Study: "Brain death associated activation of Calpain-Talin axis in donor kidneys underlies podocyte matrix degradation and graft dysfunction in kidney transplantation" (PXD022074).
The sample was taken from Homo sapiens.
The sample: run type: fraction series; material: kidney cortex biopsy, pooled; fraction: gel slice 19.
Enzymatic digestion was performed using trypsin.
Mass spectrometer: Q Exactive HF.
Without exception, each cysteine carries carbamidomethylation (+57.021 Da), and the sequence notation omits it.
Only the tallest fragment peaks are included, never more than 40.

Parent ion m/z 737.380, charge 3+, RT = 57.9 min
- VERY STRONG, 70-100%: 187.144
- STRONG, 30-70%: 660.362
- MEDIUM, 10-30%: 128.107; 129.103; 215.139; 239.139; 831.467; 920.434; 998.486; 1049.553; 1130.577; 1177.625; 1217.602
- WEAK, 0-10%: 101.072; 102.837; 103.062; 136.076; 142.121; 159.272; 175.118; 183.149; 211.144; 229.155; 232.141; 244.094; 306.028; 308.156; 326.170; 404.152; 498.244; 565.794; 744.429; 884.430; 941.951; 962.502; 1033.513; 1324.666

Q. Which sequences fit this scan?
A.
1. TILDANEEFKSMSGTIQLGR	good, 90%

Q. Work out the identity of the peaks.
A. 101.072 [Imm-Q], 175.118 [y1], 187.144 [a2], 215.139 [b2], 232.141 [y2], 244.094 [internal-NE], 744.429 [y7], 831.467 [y8], 884.430 [y16++], 941.951 [y17++], 962.502 [y9], 998.486 [y18++], 1049.553 [y10], 1177.625 [y11]

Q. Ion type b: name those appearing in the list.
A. b2.

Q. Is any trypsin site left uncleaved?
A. 1, located after K10.